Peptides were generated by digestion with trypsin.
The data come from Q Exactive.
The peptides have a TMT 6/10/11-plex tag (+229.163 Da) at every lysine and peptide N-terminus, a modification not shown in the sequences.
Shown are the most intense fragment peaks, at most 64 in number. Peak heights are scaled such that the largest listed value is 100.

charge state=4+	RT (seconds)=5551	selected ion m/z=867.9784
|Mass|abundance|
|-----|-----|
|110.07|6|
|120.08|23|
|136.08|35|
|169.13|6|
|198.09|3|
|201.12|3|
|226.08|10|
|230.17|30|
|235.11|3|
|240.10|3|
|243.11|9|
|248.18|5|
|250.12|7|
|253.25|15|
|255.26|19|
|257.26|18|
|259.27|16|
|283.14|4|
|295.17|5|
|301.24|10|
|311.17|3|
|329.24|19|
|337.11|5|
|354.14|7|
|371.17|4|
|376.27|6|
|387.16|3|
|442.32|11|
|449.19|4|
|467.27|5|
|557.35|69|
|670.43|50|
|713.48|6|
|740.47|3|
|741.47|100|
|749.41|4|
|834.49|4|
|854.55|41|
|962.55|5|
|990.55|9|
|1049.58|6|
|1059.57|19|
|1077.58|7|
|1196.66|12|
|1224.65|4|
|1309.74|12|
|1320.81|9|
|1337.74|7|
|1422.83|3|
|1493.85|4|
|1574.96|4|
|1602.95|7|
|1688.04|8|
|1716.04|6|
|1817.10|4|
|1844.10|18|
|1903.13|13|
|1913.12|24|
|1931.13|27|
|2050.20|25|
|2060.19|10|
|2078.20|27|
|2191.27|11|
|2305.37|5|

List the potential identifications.
VLDLAIPVNRPGQLQSFLLSGNQNQQNYL
Conf.: 0.99
Close rivals: nothing close

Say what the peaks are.
741.47 → b5
557.35 → b3
670.43 → b4
854.55 → b6
136.08 → Imm-Y
230.17 → cleaved tag
1931.13 → b16
2078.20 → b17
2050.20 → a17
1913.12 → b16-H2O
120.08 → Imm-F
329.24 → b1
1844.10 → b15
1903.13 → a16
442.32 → b2
2191.27 → b18
2060.19 → b17-H2O
301.24 → a1
1320.81 → b10
243.11 → internal-NQ
1688.04 → a14
1602.95 → b13
1716.04 → b14
713.48 → a5
467.27 → internal-PVNR
295.17 → y2
283.14 → internal-PGQ
1574.96 → a13
371.17 → internal-QNQ
311.17 → internal-PVN
387.16 → internal-SGNQ
201.12 → internal-LS
235.11 → internal-SF

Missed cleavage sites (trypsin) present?
Missed sites: 0.